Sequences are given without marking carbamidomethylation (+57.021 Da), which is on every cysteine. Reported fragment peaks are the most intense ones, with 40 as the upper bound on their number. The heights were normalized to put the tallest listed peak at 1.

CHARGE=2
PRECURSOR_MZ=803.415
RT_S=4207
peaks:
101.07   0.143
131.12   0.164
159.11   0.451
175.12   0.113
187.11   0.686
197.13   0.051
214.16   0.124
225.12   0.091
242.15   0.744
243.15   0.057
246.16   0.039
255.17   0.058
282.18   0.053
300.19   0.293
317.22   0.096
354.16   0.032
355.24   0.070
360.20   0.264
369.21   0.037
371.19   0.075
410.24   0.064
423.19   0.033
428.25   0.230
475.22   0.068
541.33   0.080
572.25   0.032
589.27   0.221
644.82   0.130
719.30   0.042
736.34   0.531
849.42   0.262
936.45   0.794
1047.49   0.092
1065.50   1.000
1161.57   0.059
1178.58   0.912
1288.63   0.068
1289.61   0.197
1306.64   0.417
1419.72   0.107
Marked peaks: y1 175.12, y2 246.16, y3 360.20, y4 475.22, y5 589.27, y6 736.34, y7 849.42, y8 936.45, y9 1065.50, y10 1178.58, y11 1306.64, y12 1419.72, b2 187.11, b3 300.19, b4 428.25, b5 541.33, y5-17 572.25, y6-17 719.30, y9-18 1047.49, y11-18 1288.63, y11-17 1289.61, y11-18^2 644.82, b3-18 282.18, b4-18 410.24, a2 159.11, internal-IQ-28 214.16, internal-IQ 242.15, internal-IQL 355.24, internal-QLE 371.19, Q immonium 101.07
Assignment: SVIQLESLFNDNAR 99%
Mods: none
Molecular formula: C69H112N20O24
Calculated monoisotopic mass: 1604.8158 Da
Intensity explained: 92%
Cleavages seen: 12 of 13
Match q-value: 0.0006
Taxon: Plasmodium falciparum
Precursor neutral mass: 1604.815 Da
Specificity: one end was not made by the enzyme
Residues the ladder does not order: S1-V2

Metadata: Sample origin: Plasmodium falciparum 3D7. Conditions of this sample: material: schizonts (in human erythrocytes); extract: anti-HA immunoprecipitate, SDS-PAGE gel band; fraction: gel band A. Digestion: trypsin. Recorded with HCD fragmentation (instrument: Orbitrap Fusion Lumos).